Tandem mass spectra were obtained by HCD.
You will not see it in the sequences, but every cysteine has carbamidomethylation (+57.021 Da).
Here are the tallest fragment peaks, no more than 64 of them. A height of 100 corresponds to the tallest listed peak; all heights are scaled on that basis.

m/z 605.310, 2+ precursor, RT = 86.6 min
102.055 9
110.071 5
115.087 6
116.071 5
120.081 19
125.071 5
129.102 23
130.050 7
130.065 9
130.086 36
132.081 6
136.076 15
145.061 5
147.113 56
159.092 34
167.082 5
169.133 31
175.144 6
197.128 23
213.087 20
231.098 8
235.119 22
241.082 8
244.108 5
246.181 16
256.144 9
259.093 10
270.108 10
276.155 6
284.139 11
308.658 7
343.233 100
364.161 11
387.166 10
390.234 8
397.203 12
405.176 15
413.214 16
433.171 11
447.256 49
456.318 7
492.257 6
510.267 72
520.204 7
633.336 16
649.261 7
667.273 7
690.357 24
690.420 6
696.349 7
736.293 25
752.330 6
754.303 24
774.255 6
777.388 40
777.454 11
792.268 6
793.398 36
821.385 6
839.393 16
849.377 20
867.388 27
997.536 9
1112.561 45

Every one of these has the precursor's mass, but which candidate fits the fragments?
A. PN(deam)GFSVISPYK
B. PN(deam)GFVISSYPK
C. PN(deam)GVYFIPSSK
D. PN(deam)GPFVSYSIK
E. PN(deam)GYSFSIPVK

E, namely PN(deam)GYSFSIPVK.

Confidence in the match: 99%
Fragment annotation:
ion	m/z
immonium F	120.081
y1-H2O	129.102
y1-NH3	130.086
immonium Y	136.076
y1	147.113
int(PV-CO)	169.133
int(PV)	197.128
b2	213.087
y2	246.181
b3	270.108
y3	343.233
a4	405.176
b4	433.171
y4	456.318
b5	520.204
b6-H2O	649.261
b6	667.273
y6	690.420
b7-H2O	736.293
b7	754.303
y7	777.454
a8	839.393
b8-H2O	849.377
b8	867.388
y9	997.536
y10	1112.561